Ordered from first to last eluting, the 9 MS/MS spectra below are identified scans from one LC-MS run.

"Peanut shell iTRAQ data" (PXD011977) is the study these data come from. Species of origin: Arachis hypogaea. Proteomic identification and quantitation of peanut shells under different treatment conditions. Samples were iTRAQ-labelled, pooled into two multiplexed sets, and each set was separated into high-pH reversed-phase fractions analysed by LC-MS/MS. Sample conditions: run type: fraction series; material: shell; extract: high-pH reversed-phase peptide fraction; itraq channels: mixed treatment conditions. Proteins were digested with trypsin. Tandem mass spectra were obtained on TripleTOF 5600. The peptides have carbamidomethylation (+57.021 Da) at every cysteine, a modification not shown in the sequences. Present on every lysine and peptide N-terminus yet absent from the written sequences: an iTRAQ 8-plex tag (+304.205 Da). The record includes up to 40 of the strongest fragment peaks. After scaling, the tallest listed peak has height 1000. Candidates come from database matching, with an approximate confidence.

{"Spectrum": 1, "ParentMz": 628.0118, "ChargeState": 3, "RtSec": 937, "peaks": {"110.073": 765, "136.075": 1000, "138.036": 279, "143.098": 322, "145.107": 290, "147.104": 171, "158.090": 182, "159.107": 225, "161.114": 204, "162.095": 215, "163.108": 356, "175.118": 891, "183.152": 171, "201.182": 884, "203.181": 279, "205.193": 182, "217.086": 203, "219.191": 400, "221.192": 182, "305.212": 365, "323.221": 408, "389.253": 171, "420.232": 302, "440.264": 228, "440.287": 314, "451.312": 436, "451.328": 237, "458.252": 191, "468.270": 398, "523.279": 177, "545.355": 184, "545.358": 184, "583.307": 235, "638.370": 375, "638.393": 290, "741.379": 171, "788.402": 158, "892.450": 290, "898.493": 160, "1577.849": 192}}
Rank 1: YIGLSEASPDTIRR
Estimated confidence: strong
Modified residues: only the fixed ones
Elemental formula: C75[13C]7H136N23[15N]O26
Theoretical neutral mass: 1881.0263 Da
Precursor error: -6.7 ppm
Explained intensity: 30%
Backbone bonds with an ion: 5 of 13
Order not fixed by the main ion series: I2-G3, L4-E6, A7-D10, T11-R13
Peaks accounted for:
175.118 → y1 +R
545.355 → y4 +TIR
458.252 → y8++
468.270 → b1 +Y
638.393 → b3 +IG
158.090 → y1-NH3
440.287 → a1
136.075 → Y immonium
305.212 → tag ion

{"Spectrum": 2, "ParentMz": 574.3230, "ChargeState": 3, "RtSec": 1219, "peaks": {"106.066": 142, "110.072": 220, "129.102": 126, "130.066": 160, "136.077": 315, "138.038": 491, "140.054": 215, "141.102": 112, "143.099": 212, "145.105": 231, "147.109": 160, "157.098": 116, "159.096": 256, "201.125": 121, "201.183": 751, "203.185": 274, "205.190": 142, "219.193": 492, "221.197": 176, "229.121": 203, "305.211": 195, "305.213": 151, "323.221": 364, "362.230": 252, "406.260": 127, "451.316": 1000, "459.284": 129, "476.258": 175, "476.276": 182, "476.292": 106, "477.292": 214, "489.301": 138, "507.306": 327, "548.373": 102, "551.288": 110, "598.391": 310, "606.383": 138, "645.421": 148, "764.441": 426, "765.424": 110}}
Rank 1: TTVTGVEMFK
Estimated confidence: very strong
Modified residues: only the fixed ones
Elemental formula: C63[13C]14H129N17[15N]2O22S
Theoretical neutral mass: 1719.9691 Da
Precursor error: -12.7 ppm
Explained intensity: 27%
Backbone bonds with an ion: 6 of 9
Order not fixed by the main ion series: T4-G5, V6-M8
Peaks accounted for:
451.316 → y1 +K
598.391 → y2 +F
406.260 → b1 +T
507.306 → b2 +T
606.383 → b3 +V
764.441 → b5 +TG
489.301 → b2-H2O
305.213 → tag ion

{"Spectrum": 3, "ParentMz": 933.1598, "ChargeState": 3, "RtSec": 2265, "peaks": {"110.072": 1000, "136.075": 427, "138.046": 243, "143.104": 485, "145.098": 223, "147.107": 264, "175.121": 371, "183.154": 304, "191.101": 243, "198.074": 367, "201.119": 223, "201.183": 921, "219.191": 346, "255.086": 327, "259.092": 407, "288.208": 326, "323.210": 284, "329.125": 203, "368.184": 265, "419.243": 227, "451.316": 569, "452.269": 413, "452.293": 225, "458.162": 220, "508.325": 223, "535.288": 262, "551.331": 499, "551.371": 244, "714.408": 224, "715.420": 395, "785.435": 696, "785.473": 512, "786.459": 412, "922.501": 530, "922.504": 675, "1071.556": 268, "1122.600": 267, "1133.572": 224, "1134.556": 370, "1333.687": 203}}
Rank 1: FVYAHFPINASISNNNSSIEIR
Estimated confidence: strong
Modified residues: only the fixed ones
Elemental formula: C119[13C]7H193N34[15N]O37
Theoretical neutral mass: 2796.4502 Da
Precursor error: +2.6 ppm
Explained intensity: 32%
Backbone bonds with an ion: 9 of 21
Order not fixed by the main ion series: F1-Y3, P7-A10, S11-I12, S13-S18, I19-E20
Peaks accounted for:
175.121 → y1 +R
288.208 → y2 +I
1133.572 → y10
1333.687 → y12 +SI
714.408 → b3 +FVY
785.435 → b4 +A
922.504 → b5 +H
535.288 → b6++ +F
1134.556 → b18++
110.072 → H immonium
136.075 → Y immonium

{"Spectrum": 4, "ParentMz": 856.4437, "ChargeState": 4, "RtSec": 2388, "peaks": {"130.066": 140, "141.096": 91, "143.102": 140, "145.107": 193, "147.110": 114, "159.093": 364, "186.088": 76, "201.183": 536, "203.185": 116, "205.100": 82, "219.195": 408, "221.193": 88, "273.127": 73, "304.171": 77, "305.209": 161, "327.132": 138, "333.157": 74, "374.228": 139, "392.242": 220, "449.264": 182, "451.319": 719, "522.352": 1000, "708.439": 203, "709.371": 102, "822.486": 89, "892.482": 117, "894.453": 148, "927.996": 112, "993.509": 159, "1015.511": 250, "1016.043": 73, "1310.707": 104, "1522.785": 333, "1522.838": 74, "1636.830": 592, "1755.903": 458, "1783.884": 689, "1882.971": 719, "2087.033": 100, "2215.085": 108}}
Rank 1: SGPYGQIFRPDNFVFGQSGAGNNWAK
Estimated confidence: very strong
Modified residues: only the fixed ones
Elemental formula: C142[13C]14H228N42[15N]2O43
Theoretical neutral mass: 3421.7417 Da
Precursor error: +1.2 ppm
Explained intensity: 69%
Backbone bonds with an ion: 16 of 25
Order not fixed by the main ion series: P3-Y4, G5-Q6, I7-R9, P10-D11, S18-N22
Peaks accounted for:
451.319 → y1 +K
522.352 → y2 +A
708.439 → y3 +W
822.486 → y4 +N
392.242 → b1 +S
449.264 → b2 +G
709.371 → b4 +PY
894.453 → b6 +GQ
1310.707 → b9 +IFR
1522.785 → b11 +PD
1636.830 → b12 +N
1783.884 → b13 +F
1882.971 → b14 +V
1015.511 → b15++ +F
2087.033 → b16 +G
2215.085 → b17 +Q
1755.903 → a13
186.088 → int. GQ
159.093 → W immonium
305.209 → tag ion

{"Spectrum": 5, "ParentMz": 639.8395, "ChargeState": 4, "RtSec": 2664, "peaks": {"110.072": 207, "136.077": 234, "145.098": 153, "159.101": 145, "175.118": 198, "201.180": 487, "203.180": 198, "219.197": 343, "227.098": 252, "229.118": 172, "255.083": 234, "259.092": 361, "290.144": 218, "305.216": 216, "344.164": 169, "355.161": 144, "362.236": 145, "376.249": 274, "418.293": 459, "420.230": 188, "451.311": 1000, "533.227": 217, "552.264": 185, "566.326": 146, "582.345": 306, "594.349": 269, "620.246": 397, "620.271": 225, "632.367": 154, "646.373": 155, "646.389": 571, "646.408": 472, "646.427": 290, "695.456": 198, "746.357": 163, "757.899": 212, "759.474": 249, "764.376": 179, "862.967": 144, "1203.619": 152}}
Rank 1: GVNWASFHPTLPLIVSGADDR
Estimated confidence: strong
Modified residues: only the fixed ones
Elemental formula: C109[13C]7H178N31[15N]O33
Theoretical neutral mass: 2555.3439 Da
Precursor error: -5.9 ppm
Explained intensity: 16%
Backbone bonds with an ion: 8 of 20
Order not fixed by the main ion series: V2-H8, P9-L11, P12-L13, I14-V15, G17-D19
Peaks accounted for:
175.118 → y1 +R
290.144 → y2 +D
533.227 → y5 +GAD
620.271 → y6 +S
362.236 → b1 +G
1203.619 → b8
757.899 → b11++ +PTL
862.967 → b13++ +PL
110.072 → H immonium

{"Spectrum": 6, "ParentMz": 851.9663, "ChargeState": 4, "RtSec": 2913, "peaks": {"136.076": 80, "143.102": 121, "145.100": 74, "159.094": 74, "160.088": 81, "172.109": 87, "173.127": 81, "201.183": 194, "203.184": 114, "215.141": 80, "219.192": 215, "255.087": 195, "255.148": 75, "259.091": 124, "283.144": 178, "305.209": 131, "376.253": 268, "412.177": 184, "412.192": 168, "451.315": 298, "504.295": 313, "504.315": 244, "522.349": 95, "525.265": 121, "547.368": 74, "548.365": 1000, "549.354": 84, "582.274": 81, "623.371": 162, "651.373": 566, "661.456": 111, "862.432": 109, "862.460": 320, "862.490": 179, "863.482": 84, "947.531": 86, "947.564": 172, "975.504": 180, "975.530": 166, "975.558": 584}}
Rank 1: AQFPNIPGQELGITSDEALSLEEIPK
Estimated confidence: strong
Modified residues: only the fixed ones
Elemental formula: C138[13C]14H246N36[15N]2O49
Theoretical neutral mass: 3403.8336 Da
Precursor error: +0.7 ppm
Explained intensity: 53%
Backbone bonds with an ion: 8 of 25
Order not fixed by the main ion series: P4-N5, P7-E23
Peaks accounted for:
451.315 → y1 +K
548.365 → y2 +P
661.456 → y3 +I
376.253 → b1 +A
504.315 → b2 +Q
651.373 → b3 +F
862.460 → b5 +PN
975.558 → b6 +I
623.371 → a3
947.564 → a6
259.091 → int. EE
525.265 → int. PGQEL

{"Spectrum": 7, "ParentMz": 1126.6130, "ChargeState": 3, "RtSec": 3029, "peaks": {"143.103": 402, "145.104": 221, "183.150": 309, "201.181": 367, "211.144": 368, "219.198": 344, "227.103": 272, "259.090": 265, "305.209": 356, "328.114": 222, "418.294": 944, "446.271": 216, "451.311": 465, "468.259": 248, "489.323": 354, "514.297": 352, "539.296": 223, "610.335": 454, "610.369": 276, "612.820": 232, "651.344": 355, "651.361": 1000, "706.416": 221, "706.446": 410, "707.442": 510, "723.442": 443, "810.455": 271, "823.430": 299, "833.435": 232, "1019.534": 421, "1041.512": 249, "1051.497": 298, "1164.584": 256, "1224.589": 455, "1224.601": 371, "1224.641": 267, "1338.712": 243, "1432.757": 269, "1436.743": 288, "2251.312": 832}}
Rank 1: YAAISQDNGLVPIVEPEILLDGDHPIER
Estimated confidence: strong
Modified residues: only the fixed ones
Elemental formula: C144[13C]7H241N38[15N]O48
Theoretical neutral mass: 3376.7821 Da
Precursor error: +10.4 ppm
Explained intensity: 31%
Backbone bonds with an ion: 10 of 27
Order not fixed by the main ion series: Y1-A2, Q6-G9, L10-V11, P12-I18, L20-D23, P25-R28
Peaks accounted for:
514.297 → y4
651.361 → y5 +H
1051.497 → y9
1164.584 → y10 +L
539.296 → b2 +YA
610.335 → b3 +A
723.442 → b4 +I
810.455 → b5 +S
1224.601 → b9
1436.743 → b11 +LV
1432.757 → b24++
305.209 → tag ion

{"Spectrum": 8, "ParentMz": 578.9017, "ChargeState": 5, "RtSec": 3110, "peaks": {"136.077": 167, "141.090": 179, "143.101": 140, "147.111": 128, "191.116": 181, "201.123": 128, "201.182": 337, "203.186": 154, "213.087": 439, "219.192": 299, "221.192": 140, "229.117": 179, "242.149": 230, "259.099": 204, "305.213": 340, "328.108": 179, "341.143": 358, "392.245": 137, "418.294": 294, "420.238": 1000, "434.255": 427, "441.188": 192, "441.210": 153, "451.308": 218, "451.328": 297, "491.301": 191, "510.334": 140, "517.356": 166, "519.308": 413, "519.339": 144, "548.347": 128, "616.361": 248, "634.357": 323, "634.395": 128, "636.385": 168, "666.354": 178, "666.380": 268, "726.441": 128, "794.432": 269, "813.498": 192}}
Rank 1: DVFAGIDPDLDAQVEFGAFQK
Estimated confidence: strong
Modified residues: only the fixed ones
Elemental formula: C118[13C]14H200N30[15N]2O40
Theoretical neutral mass: 2889.5010 Da
Precursor error: -10.0 ppm
Explained intensity: 29%
Backbone bonds with an ion: 5 of 20
Order not fixed by the main ion series: A4-G5, I6-A18, F19-K21
Peaks accounted for:
726.441 → y3 +FQK
420.238 → b1 +D
519.308 → b2 +V
666.380 → b3 +F
794.432 → b5 +AG
392.245 → a1
242.149 → int. AGI
305.213 → tag ion

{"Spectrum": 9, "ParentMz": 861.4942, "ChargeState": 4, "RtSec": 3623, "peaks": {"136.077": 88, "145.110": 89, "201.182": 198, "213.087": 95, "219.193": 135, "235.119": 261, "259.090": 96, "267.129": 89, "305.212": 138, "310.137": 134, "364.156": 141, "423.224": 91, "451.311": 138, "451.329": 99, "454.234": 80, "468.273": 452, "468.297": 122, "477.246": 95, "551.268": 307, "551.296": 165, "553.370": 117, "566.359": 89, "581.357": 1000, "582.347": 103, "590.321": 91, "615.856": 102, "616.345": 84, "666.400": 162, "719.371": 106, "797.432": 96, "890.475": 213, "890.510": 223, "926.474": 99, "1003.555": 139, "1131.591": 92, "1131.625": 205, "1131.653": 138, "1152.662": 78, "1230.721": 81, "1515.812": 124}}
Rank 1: YLPPDLQVVLISATLPHEILEMTNK
Estimated confidence: strong
Modified residues: only the fixed ones
Elemental formula: C144[13C]14H260N36[15N]2O44S
Theoretical neutral mass: 3441.9407 Da
Precursor error: +2.0 ppm
Explained intensity: 64%
Backbone bonds with an ion: 12 of 24
Order not fixed by the main ion series: P3-D5, V9-L15, P16-E18, T23-N24
Peaks accounted for:
451.311 → y1 +K
666.400 → y3 +TN
797.432 → y4 +M
926.474 → y5 +E
1152.662 → y7 +IL
1515.812 → y10 +PHE
468.273 → b1 +Y
581.357 → b2 +L
890.475 → b5 +PPD
1003.555 → b6 +L
1131.625 → b7 +Q
1230.721 → b8 +V
553.370 → a2
213.087 → int. PD
235.119 → int. PH
310.137 → int. PPD
364.156 → int. PHE
423.224 → int. LPPD
590.321 → int. PHEIL
719.371 → int. PHEILE
136.077 → Y immonium
305.212 → tag ion